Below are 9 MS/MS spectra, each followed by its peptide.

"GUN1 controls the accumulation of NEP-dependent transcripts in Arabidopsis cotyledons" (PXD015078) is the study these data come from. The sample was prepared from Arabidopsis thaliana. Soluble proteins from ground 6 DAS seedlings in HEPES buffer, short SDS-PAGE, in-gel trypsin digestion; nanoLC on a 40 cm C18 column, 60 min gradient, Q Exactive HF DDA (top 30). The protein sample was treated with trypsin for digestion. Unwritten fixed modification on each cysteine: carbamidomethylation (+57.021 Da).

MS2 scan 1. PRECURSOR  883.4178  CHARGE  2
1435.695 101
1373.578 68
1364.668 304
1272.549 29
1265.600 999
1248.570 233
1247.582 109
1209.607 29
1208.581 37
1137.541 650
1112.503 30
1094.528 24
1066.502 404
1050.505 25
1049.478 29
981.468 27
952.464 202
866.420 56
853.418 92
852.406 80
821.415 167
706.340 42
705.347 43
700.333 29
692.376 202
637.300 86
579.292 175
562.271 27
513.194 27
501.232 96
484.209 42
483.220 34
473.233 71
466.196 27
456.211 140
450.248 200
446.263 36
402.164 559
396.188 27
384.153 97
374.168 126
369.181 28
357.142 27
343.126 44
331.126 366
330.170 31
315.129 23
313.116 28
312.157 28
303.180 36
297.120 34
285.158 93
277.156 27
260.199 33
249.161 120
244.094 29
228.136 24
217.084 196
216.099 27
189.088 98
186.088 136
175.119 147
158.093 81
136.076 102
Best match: SENAVQANMELEFQR (confidence 99%)
Calculated monoisotopic mass: 1764.8101 Da
Intensity explained: 81%
Neutral mass: 1764.821 Da
Order not shown by the fragments: S1-E2
What each peak is: y10+ 1265.600 | y9+ 1137.541 | b4+ 402.164 | y8+ 1066.502 | b3+ 331.126 | y11+ 1364.668 | y10-NH3+ 1248.570 | y5+ 692.376 | y7+ 952.464 | y3+ 450.248 | b2+ 217.084 | y4+ 579.292 | y6+ 821.415 | y1+ 175.119 | int NA 186.088 | a4+ 374.168 | y10-H2O+ 1247.582 | y12+ 1435.695 | a2+ 189.088 | b4-H2O+ 384.153 | b5+ 501.232 | int NAV 285.158 | y1-NH3+ 158.093 | b5-NH3+ 484.209 | y2+ 303.180 | int ENA-H2O 297.120 | b5-H2O+ 483.220 | b7+ 700.333 | int EN 244.094 | y8-NH3+ 1049.478 | b3-H2O+ 313.116 | int EN-CO 216.099 | int VQ 228.136 | int ENA 315.129

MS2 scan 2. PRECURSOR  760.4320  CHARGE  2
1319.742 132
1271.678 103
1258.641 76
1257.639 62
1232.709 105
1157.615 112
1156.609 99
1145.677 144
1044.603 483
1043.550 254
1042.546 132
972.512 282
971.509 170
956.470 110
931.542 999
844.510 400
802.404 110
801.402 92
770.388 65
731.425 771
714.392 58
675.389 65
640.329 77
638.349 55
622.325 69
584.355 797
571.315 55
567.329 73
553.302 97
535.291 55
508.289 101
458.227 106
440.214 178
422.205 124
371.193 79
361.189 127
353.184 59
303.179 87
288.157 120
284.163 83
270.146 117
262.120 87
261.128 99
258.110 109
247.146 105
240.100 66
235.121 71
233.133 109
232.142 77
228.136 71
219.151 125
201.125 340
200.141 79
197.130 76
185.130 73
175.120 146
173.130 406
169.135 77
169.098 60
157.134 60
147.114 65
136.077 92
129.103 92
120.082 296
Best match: SLSSTLSLFPALAGR (confidence 99%)
Calculated monoisotopic mass: 1518.8406 Da
Intensity explained: 54%
Neutral mass: 1518.849 Da
Order not shown by the fragments: S1-L2, T5-L6, P10-L12
What each peak is: y9+ 931.542 | y6+ 584.355 | y7+ 731.425 | a2+ 173.130 | y8+ 844.510 | b2+ 201.125 | imm F 120.082 | y1+ 175.120 | y11+ 1145.677 | y13+ 1319.742 | b3+ 288.157 | b3-H2O+ 270.146 | b5-H2O+ 458.227 | y12+ 1232.709 | y3+ 303.179 | y2+ 232.142 | y6-NH3+ 567.329 | int AL 185.130 | int AL-CO 157.134 | int PA 169.098 | y7-NH3+ 714.392 | b6-H2O+ 571.315

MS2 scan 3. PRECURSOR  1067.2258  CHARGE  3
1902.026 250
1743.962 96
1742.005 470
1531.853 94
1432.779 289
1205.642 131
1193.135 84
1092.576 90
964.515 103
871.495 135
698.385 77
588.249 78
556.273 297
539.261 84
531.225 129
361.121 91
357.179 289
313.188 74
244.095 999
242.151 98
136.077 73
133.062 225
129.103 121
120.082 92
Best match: DQIQAVCEAGLICPLVNLLQNAEFDIKK (confidence 90%)
Calculated monoisotopic mass: 3198.6417 Da
Intensity explained: 83%
Neutral mass: 3198.656 Da
Order not shown by the fragments: D1-Q2, Q4-A5, V6-C7, E8-I12, P14-L15, N17-L18, N21-K28
What each peak is: b2+ 244.095 | y15+ 1742.005 | b5+ 556.273 | y12+ 1432.779 | b3+ 357.179 | y16+ 1902.026 | y15++ 871.495 | y10+ 1205.642 | y1-H2O+ 129.103 | y8+ 964.515 | int QI 242.151 | y13+ 1531.853 | imm F 120.082 | int CEA 361.121 | y9+ 1092.576 | y21++ 1193.135 | int IQA 313.188

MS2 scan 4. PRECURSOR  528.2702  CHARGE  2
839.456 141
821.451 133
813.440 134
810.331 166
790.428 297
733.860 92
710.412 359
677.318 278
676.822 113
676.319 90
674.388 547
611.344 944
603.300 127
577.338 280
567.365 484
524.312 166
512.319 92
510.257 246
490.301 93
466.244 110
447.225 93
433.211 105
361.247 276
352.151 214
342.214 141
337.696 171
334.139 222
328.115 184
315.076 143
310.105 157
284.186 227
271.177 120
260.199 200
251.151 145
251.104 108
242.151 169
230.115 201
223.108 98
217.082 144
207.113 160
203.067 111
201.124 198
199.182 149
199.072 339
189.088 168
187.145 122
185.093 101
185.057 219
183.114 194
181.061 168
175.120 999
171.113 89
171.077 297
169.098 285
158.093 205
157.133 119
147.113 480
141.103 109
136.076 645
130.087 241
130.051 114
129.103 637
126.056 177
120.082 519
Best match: ESEVSYTIK (confidence 99%)
Calculated monoisotopic mass: 1054.5183 Da
Intensity explained: 37%
Neutral mass: 1054.526 Da
Order not shown by the fragments: E1-S2
What each peak is: y5+ 611.344 | imm Y 136.076 | y1-H2O+ 129.103 | y1+ 147.113 | y6+ 710.412 | b2-H2O+ 199.072 | y3+ 361.247 | y1-NH3+ 130.087 | int SYT-H2O 334.139 | int SYT 352.151 | y2+ 260.199 | b3-H2O+ 328.115 | a2+ 189.088 | y4+ 524.312 | b2+ 217.082 | y7+ 839.456 | y7-H2O+ 821.451

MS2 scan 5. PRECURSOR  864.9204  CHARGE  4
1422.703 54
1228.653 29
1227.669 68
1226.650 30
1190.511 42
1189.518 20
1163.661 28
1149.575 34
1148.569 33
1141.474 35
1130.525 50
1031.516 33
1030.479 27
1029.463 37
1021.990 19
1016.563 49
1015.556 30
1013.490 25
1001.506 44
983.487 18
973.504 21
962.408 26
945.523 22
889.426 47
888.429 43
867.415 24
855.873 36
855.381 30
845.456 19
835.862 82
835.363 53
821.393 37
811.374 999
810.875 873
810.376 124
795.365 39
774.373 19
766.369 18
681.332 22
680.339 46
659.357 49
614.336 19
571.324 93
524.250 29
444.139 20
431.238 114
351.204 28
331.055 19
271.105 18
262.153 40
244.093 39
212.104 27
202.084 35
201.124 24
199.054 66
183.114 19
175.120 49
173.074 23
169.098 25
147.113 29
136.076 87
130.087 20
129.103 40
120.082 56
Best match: QDITDKDSSPKPITPDYGTPAVTYADGVFDSR (confidence 90%)
Calculated monoisotopic mass: 3455.6369 Da
Intensity explained: 12%
Neutral mass: 3455.652 Da
Order not shown by the fragments: Q1-D2, I3-T19, P20-V22, Y24-A25, G27-V28, F29-D30
What each peak is: imm Y 136.076 | imm F 120.082 | y10+ 1130.525 | y1+ 175.120 | y6+ 680.339 | y2+ 262.153 | b2+ 244.093 | y7+ 795.365 | y9+ 1029.463 | y4+ 524.250 | b19++ 1030.479 | b19-NH3++ 1021.990

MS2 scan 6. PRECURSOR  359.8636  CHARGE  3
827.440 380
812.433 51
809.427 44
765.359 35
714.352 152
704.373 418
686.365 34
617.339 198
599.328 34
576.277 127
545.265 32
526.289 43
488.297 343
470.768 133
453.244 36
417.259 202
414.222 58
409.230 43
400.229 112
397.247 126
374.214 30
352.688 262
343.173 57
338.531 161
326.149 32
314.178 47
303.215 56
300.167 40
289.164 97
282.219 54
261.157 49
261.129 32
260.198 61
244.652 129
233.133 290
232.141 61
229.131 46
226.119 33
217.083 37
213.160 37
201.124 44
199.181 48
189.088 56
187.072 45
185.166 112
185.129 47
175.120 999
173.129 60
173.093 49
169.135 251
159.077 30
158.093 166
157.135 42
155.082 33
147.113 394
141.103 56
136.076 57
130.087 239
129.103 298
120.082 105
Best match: M[Oxidation]IISEANRK (confidence 99%)
Calculated monoisotopic mass: 1076.5648 Da
Intensity explained: 47%
Neutral mass: 1076.569 Da
Order not shown by the fragments: M1-I2
What each peak is: y6+ 704.373 | y1+ 147.113 | y4+ 488.297 | y1-H2O+ 129.103 | a2+ 233.133 | y6++ 352.688 | y1-NH3+ 130.087 | y3+ 417.259 | y5+ 617.339 | precursor-CH4SO+++ 338.531 | y4++ 244.652 | b4-CH4SO+ 397.247 | y3-NH3+ 400.229 | y2+ 303.215 | b5-CH4SO+ 526.289 | y7++ 409.230 | y5-H2O++ 300.167 | y6-H2O+ 686.365 | y5-H2O+ 599.328 | b2+ 261.129 | b3+ 374.214

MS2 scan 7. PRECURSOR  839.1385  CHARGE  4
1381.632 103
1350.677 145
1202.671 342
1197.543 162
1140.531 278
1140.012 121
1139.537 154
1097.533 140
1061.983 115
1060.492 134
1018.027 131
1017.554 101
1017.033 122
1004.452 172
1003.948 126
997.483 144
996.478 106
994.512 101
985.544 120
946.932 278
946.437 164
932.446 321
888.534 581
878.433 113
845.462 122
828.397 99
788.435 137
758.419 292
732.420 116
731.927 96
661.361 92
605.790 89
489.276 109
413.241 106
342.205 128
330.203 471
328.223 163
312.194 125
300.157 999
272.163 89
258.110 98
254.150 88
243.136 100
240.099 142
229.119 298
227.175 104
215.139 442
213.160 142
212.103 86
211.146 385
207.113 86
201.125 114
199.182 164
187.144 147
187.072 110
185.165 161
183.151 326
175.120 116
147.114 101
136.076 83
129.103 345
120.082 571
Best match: ADLLEQGSFDSAIDGCHGVFHTASPFFNDAK (confidence 90%)
Calculated monoisotopic mass: 3352.5095 Da
Intensity explained: 32%
Neutral mass: 3352.525 Da
Order not shown by the fragments: A1-D2, E5-D10, S11-I13, G15-H21, A23-A30
What each peak is: b3+ 300.157 | imm F 120.082 | y1-H2O+ 129.103 | y17++ isotope 946.932 | y18++ isotope 1004.452 | y17++ 946.437 | y21++ 1139.537 | y10+ 1097.533 | int DLL 342.205 | y18++ 1003.948 | y2-NH3+ 201.125 | b2+ 187.072 | b4+ 413.241 | y9+ 996.478 | y1+ 147.114 | a3+ 272.163

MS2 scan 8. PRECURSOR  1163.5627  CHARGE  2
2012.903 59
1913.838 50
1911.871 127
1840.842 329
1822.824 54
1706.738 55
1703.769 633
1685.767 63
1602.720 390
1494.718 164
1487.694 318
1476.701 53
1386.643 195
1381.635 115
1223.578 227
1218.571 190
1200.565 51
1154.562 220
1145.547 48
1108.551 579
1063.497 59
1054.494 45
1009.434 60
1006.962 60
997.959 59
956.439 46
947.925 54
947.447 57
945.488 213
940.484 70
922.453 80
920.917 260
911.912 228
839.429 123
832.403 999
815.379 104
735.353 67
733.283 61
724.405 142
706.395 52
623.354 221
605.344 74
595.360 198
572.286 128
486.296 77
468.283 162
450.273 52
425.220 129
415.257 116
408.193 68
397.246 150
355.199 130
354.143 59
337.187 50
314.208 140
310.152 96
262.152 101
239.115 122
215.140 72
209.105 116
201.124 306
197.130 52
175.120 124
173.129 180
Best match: SLLTAHTDTYDYLPYFYSR (confidence 99%)
Calculated monoisotopic mass: 2325.0954 Da
Intensity explained: 93%
Neutral mass: 2325.111 Da
Order not shown by the fragments: S1-L2
What each peak is: y6+ 832.403 | y13+ 1703.769 | y8+ 1108.551 | y12+ 1602.720 | y14+ 1840.842 | y11+ 1487.694 | b2+ 201.124 | y14++ 920.917 | y14-H2O++ 911.912 | y9+ 1223.578 | b6+ 623.354 | precursor-H2O++ 1154.562 | y7+ 945.488 | a6+ 595.360 | y10+ 1386.643 | b11+ 1218.571 | a2+ 173.129 | b13+ 1494.718 | b5-H2O+ 468.283 | b4-H2O+ 397.246 | b7+ 724.405 | b3+ 314.208 | y3+ 425.220 | y4+ 572.286 | y15+ 1911.871 | y1+ 175.120 | b8+ 839.429 | int HT 239.115 | int AH 209.105 | b4+ 415.257 | b12+ 1381.635 | y6-NH3+ 815.379 | y2+ 262.152 | int TAH 310.152 | b5+ 486.296 | b6-H2O+ 605.344 | int LT 215.140 | b9+ 940.484 | y3-NH3+ 408.193 | y5+ 735.353 | y13-H2O+ 1685.767 | y16++ 1006.962 | y17++ 1063.497 | y16-H2O++ 997.959 | int HTD 354.143 | y16+ 2012.903 | y14-H2O+ 1822.824 | y15-NH3++ 947.925 | b13-H2O+ 1476.701 | int LT-H2O 197.130 | b7-H2O+ 706.395 | b11-H2O+ 1200.565 | y15++ 956.439 | y17-H2O++ 1054.494

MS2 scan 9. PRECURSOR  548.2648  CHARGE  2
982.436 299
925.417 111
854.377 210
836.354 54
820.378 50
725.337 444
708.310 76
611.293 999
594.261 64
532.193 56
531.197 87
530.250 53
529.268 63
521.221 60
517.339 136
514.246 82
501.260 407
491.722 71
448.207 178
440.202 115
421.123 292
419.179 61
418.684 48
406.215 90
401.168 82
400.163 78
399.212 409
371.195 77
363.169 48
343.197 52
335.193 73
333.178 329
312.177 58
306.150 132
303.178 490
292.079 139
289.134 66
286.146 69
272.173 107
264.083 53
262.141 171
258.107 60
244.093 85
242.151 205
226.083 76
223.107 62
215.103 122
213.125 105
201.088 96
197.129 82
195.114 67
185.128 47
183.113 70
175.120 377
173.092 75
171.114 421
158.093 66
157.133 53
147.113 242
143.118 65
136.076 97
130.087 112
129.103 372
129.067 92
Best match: LGAENPDSHR (confidence 99%)
Calculated monoisotopic mass: 1094.5105 Da
Intensity explained: 49%
Neutral mass: 1094.515 Da
Order not shown by the fragments: P6-D7
What each peak is: y5+ 611.293 | y6+ 725.337 | b2+ 171.114 | y3+ 399.212 | y1+ 175.120 | y9+ 982.436 | y7+ 854.377 | b3+ 242.151 | y5++ 306.150 | y8+ 925.417 | int AE 201.088 | int GA 129.067 | int EN 244.093 | b4+ 371.195 | int EN-H2O 226.083 | y6-NH3+ 708.310 | int AE-CO 173.092 | y9++ 491.722 | y1-NH3+ 158.093 | a2+ 143.118 | y5-NH3+ 594.261 | y7-NH3++ 419.179 | y2+ 312.177 | a4+ 343.197 | y7-H2O++ 418.684 | y6++ 363.169